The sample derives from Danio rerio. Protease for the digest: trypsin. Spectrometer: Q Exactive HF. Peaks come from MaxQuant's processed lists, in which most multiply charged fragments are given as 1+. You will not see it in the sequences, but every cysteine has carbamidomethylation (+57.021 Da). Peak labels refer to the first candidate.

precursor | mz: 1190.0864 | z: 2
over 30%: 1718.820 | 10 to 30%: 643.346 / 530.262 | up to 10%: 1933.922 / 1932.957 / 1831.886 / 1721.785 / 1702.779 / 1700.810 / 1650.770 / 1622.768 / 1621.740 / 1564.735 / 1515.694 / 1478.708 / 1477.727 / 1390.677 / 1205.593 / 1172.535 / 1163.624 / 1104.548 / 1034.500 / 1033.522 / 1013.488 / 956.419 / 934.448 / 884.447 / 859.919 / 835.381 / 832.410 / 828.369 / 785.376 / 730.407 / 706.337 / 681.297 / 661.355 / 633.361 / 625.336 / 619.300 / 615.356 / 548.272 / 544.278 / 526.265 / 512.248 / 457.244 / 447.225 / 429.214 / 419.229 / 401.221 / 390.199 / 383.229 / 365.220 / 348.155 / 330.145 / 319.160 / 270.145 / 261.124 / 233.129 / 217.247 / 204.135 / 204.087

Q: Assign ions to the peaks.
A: y(2) +GK = 204.135; y(3) +D = 319.160; y(4) +A = 390.199; y(6) +TQ = 619.300; y(7) +S = 706.337; y(8) +E = 835.381; y(9) +V = 934.448; y(10) +V = 1033.522; y(11) +A = 1104.548; y(12) +T = 1205.593; y(14) +GQ = 1390.677; y(15) +S = 1477.727; y(16) +S = 1564.735; y(18) +PG = 1718.820; y(18)(2+) = 859.919; y(19) +L = 1831.886; y(20) +T = 1932.957; b(2) +PY = 261.124; b(3) +S = 348.155; b(4) +V = 447.225; b(5) +T = 548.272; b(6) +L = 661.355; y(18)-H2O = 1700.810; b(3)-H2O = 330.145; b(4)-H2O = 429.214; b(5)-H2O = 530.262; b(6)-H2O = 643.346; b(9)-H2O = 884.447; a(2) = 233.129; a(4) = 419.229; a(6) = 633.361

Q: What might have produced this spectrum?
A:
1) PYSVTLPGSSGQTAVVESTQADGK (99%)

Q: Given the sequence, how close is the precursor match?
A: The m/z calculates to 1190.0874, so the error is -0.8 ppm.

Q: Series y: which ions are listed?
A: y2, y3, y4, y6, y7, y8, y9, y10, y11, y12, y14, y15, y16, y18, y19 and y20.

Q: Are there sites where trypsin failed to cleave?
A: Missed sites: 0.